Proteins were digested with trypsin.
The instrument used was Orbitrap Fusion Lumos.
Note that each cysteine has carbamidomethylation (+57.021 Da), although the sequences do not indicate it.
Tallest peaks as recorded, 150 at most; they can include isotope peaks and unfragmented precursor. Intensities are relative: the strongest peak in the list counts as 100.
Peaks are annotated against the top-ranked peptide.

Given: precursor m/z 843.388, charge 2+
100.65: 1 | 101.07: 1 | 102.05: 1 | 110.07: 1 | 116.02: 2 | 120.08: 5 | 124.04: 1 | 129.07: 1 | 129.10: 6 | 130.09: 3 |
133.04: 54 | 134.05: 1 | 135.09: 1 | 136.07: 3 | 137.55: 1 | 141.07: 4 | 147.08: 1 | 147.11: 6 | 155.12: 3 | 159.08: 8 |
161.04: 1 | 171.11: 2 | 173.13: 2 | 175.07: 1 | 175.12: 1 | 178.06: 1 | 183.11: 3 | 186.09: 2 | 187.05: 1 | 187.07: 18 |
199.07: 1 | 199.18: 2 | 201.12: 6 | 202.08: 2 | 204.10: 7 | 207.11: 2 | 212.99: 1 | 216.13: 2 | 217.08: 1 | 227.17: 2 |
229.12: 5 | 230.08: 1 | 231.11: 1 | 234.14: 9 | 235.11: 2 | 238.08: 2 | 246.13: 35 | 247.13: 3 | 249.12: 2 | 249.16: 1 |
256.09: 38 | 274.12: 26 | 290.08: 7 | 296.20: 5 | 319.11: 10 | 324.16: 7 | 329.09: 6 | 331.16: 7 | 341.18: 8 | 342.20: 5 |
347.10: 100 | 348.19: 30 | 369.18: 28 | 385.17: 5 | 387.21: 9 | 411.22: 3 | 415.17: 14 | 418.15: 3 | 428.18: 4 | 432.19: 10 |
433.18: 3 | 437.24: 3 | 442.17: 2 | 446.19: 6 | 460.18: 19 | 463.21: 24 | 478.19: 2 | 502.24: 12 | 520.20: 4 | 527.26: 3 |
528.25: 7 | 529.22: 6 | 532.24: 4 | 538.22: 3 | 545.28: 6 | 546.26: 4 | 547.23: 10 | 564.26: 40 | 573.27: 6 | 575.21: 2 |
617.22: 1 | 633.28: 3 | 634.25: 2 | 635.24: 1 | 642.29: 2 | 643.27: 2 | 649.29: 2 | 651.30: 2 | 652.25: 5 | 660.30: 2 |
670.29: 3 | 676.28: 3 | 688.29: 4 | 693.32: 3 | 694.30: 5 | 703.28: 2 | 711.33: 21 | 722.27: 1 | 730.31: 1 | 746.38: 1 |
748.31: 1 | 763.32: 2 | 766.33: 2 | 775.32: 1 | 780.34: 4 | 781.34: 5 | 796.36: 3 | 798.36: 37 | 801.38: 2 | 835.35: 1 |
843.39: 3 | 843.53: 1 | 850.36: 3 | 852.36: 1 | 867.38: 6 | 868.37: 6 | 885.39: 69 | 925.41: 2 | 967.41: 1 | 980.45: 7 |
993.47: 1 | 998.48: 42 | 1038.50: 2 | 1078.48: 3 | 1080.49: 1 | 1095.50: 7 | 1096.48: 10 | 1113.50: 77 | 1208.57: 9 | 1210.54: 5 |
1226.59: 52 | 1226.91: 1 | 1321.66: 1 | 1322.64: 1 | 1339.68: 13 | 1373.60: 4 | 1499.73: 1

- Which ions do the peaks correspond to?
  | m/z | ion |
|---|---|
| 347.10 | b3 |
| 1113.50 | y10 |
| 885.39 | y8 |
| 133.04 | imm C(cam) |
| 1226.59 | y11 |
| 998.48 | y9 |
| 564.26 | y5 |
| 798.36 | y7 |
| 246.13 | CL-CO internal |
| 348.19 | y3 |
| 274.12 | CL internal |
| 463.21 | y4 |
| 711.33 | y6 |
| 460.18 | b4 |
| 187.07 | b2 |
| 1339.68 | y12 |
| 319.11 | a3 |
| 1096.48 | y10-NH3 |
| 432.19 | a4 |
| 234.14 | y2 |
| 1208.57 | y11-H2O |
| 159.08 | a2 |
| 1095.50 | y10-H2O |
| 290.08 | EC internal |
| 331.16 | y3-NH3 |
| 868.37 | y8-NH3 |
| 446.19 | y4-NH3 |
| 867.38 | y8-H2O |
| 329.09 | b3-H2O |
| 129.10 | y1-H2O |
| 201.12 | LS internal |
| 147.11 | y1 |
| 573.27 | b5 |
| 545.28 | a5 |
| 342.20 | LLD internal |
| 229.12 | LD internal |
| 120.08 | imm F |
| 694.30 | y6-NH3 |
| 780.34 | y7-H2O |
| 546.26 | y5-H2O |
| 670.29 | b6-H2O |
| 183.11 | LS-H2O internal |
| 843.39 | parent++ |
| 693.32 | y6-H2O |
| 418.15 | TDNS internal |
| 130.09 | y1-NH3 |
| 247.13 | CL-CO internal iso1 |
| 173.13 | LS-CO internal |
| 199.18 | LL-CO internal |
| 478.19 | FTDN internal |
| 235.11 | SF internal |
| 216.13 | y2-H2O |
| 442.17 | b4-H2O |
| 801.38 | b7 |
| 202.08 | NS internal |
| 249.12 | FT internal |
| 227.17 | LL internal |
| 207.11 | SF-CO internal |
| 217.08 | TD internal |
| 199.07 | TD-H2O internal |
| 1322.64 | y12-NH3 |
| 1321.66 | y12-H2O |
| 230.08 | DN internal |
| 175.07 | SS internal |
| 102.05 | imm E |
| 134.05 | imm C(cam) iso1 |
| 231.11 | FT-H2O internal |
| 147.08 | SS-CO internal |

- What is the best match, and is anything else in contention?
  GECLLDLSSFTDNSK (confident, 99%)

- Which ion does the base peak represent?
  Assignment for m/z 347.10: b3, i.e. the first 3 residues (GEC), charge 1+.